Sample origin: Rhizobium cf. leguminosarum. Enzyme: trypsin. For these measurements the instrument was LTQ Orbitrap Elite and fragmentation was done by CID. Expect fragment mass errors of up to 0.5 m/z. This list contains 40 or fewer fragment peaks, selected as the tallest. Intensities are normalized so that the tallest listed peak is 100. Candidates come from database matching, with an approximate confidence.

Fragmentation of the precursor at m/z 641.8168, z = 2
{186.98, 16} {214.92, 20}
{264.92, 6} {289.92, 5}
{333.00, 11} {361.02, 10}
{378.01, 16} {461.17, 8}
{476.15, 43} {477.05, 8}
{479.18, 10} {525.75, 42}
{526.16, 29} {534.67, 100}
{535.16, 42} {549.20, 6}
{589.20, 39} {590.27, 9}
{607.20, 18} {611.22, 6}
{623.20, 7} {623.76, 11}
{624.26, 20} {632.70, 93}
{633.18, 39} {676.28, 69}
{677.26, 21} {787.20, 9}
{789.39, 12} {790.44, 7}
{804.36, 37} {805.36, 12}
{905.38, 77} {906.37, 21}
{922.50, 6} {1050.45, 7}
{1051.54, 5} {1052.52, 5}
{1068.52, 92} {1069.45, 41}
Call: TLYTQSIDADR (almost certain, 99%)
Precursor mass error: -0.8 ppm; Matched intensity: 76%; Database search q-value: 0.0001
Fragment ions: y2 (289.92) | y3 (361.02) | y4 (476.15) | y5 (589.20) | y6 (676.28) | y7 (804.36) | y8 (905.38) | y9 (1068.52) | y9++ (534.67) | b2 (214.92) | b3 (378.01) | b4 (479.18) | b5 (607.20) | b8 (922.50) | y7-NH3 (787.20) | y9-H2O (1050.45) | b4-H2O (461.17) | b7-H2O (789.39) | a2 (186.98) | precursor-H2O++ (632.70) | y4 13C (477.05) | y5 13C (590.27) | y7 13C (805.36) | y8 13C (906.37) | y9-H2O 13C (1051.54) | y9 13C (1069.45)